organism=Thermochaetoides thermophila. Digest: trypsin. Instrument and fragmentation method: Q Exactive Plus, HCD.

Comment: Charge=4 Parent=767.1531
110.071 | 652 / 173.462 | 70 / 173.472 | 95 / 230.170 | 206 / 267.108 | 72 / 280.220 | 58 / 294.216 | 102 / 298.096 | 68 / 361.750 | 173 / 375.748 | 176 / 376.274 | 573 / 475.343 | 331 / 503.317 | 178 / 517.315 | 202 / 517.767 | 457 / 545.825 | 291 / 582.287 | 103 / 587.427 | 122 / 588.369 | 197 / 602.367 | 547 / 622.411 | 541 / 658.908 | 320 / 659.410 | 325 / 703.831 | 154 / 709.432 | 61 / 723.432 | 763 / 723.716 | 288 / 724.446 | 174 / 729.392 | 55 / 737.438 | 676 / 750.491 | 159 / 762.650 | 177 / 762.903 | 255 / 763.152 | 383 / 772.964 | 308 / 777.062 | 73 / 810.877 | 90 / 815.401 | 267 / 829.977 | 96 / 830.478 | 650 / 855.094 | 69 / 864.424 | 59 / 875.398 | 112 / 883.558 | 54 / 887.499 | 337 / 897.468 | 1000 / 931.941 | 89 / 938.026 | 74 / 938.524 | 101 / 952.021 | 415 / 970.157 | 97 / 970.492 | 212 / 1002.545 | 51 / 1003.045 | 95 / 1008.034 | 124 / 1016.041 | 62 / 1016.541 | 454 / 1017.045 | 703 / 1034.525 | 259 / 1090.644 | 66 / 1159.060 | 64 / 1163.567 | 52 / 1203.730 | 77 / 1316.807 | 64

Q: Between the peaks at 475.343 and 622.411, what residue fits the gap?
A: The gap comes to 147.068. The residue that fits is phenylalanine (F), residue mass 147.068.

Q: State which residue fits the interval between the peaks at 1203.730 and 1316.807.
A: The residue mass of leucine or isoleucine (L/I) is 113.084, which matches the gap of 113.077.

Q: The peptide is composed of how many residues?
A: 19 residues long.

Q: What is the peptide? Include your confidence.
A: [+229.1629]-K[+229.1629]YPWGIIEVDNEEHC[+57.0215]DFVK[+229.1629]
P(correct): 99%
Other contenders: none found

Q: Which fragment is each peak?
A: imm(H) (110.071), whole tag (230.170), EH internal (267.108), b1++ (294.216), HC[+57.0215] internal (298.096), b2++ (375.748), y1 (376.274), y2 (475.343), b4++ (517.315), y6++ (517.767), b5++ (545.825), y7++ (582.287), b1 (587.427), b6++ (602.367), y3 (622.411), b7++ (658.908), b7++ isotope (659.410), y9++ (703.831), b8++ (723.432), b14+++ (723.716), y4 (737.438), b2 (750.491), parent-H2O++++ (762.650), parent-NH3++++ (762.903), parent-NH3++++ isotope (763.152), b9++ (772.964), b15+++ (777.062), y11++ (810.877), b16+++ (815.401), b10++ (830.478), b17+++ (864.424), y12++ (875.398), b11++ (887.499), y5 (897.468), y13++ (931.941), b12++ (952.021), b13-NH3++ (1008.034), b13++ (1016.541), b13++ isotope (1017.045), y6 (1034.525), b5 (1090.644), y7 (1163.567), b6 (1203.730), b7 (1316.807)

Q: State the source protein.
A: Septin-like protein (CTHT_0032480, G0S572, Chaetomium thermophilum), residues 428 to 446.